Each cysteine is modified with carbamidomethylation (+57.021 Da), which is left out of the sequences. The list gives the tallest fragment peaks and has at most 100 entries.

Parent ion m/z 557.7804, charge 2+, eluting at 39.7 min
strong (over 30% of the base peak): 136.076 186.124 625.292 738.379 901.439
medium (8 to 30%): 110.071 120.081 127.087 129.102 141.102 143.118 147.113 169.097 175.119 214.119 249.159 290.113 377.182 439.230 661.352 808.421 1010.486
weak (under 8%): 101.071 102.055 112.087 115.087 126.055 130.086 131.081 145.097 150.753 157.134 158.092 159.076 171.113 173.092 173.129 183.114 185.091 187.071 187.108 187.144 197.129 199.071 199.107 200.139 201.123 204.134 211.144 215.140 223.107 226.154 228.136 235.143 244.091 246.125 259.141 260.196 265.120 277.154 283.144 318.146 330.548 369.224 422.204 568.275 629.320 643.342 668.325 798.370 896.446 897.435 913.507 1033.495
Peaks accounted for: 175.119 (y1), 439.230 (y3), 568.275 (y4), 625.292 (y5), 738.379 (y6), 901.439 (y7), 214.119 (b2), 377.182 (b3), 158.092 (y1-17), 259.141 (y2-17), 422.204 (y3-17), 186.124 (a2), 143.118 (LG-28 internal), 159.076 (GE-28 internal), 171.113 (LG internal), 187.071 (GE internal), 249.159 (YL-28 internal), 265.120 (YT internal), 277.154 (YL internal), 102.055 (Imm-E), 112.087 (Imm-R-17), 136.076 (Imm-Y)
Sequence: NVYLGEYTR
Assignment confidence: secure, 99%
Chemical formula: C50H75N13O16 | Mass error: +0.7 ppm | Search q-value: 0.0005

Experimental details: The proteins underwent trypsin digestion. Mass spectrometer: Q Exactive HF. Fragmentation method: HCD.